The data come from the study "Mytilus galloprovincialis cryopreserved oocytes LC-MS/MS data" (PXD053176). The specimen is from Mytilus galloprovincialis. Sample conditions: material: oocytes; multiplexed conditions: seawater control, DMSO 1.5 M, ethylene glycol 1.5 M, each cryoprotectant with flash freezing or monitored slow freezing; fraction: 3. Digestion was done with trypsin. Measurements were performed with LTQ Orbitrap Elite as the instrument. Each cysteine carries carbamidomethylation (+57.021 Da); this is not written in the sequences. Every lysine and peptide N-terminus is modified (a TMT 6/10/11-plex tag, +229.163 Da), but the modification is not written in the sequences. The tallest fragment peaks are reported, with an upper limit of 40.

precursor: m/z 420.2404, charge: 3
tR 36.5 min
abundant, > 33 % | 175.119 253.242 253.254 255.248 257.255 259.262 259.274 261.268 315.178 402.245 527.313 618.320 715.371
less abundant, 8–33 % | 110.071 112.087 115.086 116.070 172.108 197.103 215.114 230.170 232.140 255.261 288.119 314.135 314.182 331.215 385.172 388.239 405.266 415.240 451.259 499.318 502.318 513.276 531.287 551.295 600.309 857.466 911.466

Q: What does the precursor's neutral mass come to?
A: 1257.699 Da, the result of (m/z minus 1.00728) times 3.

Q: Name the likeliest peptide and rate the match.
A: TGRPSEAVGR
Reliability: confident

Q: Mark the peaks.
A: {"175.119": "y1", "232.140": "y2", "402.245": "y4", "531.287": "y5", "618.320": "y6", "715.371": "y7", "331.215": "b1", "388.239": "b2", "857.466": "b6", "215.114": "y2-NH3", "314.182": "y3-NH3", "513.276": "y5-H2O", "600.309": "y6-H2O", "527.313": "b3-NH3", "288.119": "internal SEA", "314.135": "internal PSE", "385.172": "internal PSEA", "112.087": "imm. R-NH3", "230.170": "intact tag"}

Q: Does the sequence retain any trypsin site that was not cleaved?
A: The peptide contains none.

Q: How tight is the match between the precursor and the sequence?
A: The calculated value is m/z 420.2404, and the resulting error is +0.1 ppm.